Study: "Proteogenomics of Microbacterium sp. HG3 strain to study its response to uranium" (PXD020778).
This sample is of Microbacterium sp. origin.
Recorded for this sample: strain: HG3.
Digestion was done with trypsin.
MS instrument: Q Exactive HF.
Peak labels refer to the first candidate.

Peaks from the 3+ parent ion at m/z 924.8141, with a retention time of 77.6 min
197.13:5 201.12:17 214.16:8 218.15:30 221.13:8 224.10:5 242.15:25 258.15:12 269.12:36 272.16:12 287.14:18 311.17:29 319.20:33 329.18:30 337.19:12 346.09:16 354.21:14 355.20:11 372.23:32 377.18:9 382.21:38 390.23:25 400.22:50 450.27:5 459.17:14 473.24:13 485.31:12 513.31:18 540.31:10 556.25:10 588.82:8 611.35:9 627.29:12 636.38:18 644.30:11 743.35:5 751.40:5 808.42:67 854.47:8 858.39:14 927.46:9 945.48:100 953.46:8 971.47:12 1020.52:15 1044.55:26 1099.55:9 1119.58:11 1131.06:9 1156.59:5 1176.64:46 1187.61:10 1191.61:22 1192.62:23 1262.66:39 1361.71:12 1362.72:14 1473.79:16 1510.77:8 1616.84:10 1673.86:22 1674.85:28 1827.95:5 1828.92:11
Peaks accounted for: 218.15 -> y2+ +AK | 319.20 -> y3+ +T | 390.23 -> y4+ +A | 636.38 -> y6+ +FV | 751.40 -> y7+ +D | 808.42 -> y8+ +G | 945.48 -> y9+ +H | 473.24 -> y9++ | 1044.55 -> y10+ +V | 1191.61 -> y11+ +F | 1262.66 -> y12+ +A | 1361.71 -> y13+ +V | 1616.84 -> y16+ +PSA | 1673.86 -> y17+ +G | 242.15 -> b3+ +AGI | 329.18 -> b4+ +S | 400.22 -> b5+ +A | 513.31 -> b6+ +L | 743.35 -> b8+ +DD | 858.39 -> b9+ +D | 971.47 -> b10+ +L | 1099.55 -> b11+ +K | 1156.59 -> b12+ +G | 1510.77 -> b16+ | 1827.95 -> b19+ +AFV | 201.12 -> y2-NH3+ | 372.23 -> y4-H2O+ | 927.46 -> y9-H2O+ | 311.17 -> b4-H2O+ | 382.21 -> b5-H2O+ | 953.46 -> b10-H2O+ | 214.16 -> a3+ | 485.31 -> a6+ | 258.15 -> internal-GIS | 272.16 -> internal-ISA | 346.09 -> internal-DDD | 355.20 -> internal-PSAV | 459.17 -> internal-LDDD | 1192.62 -> y11+ 13C | 1362.72 -> y13+ 13C | 1674.85 -> y17+ 13C
Top candidate: AGISALDDDLKGPSAVAFVHGDFVATAK
Match confidence: 0.99
Mods: none | Molecular formula: C124H194N32O40 | Monoisotopic mass: 2771.4130 Da | Error: +2.7 ppm | Share of listed intensity explained: 75% | Bonds covered: 20 of 27 | Source protein: 50S ribosomal protein L10 (rplJ, A0ACD4B453) | Protein positions: 62-89 | Measured neutral mass: 2771.420 Da | Residues whose order the peaks leave open: A1-I3, P13-A15, F23-V24, A27-K28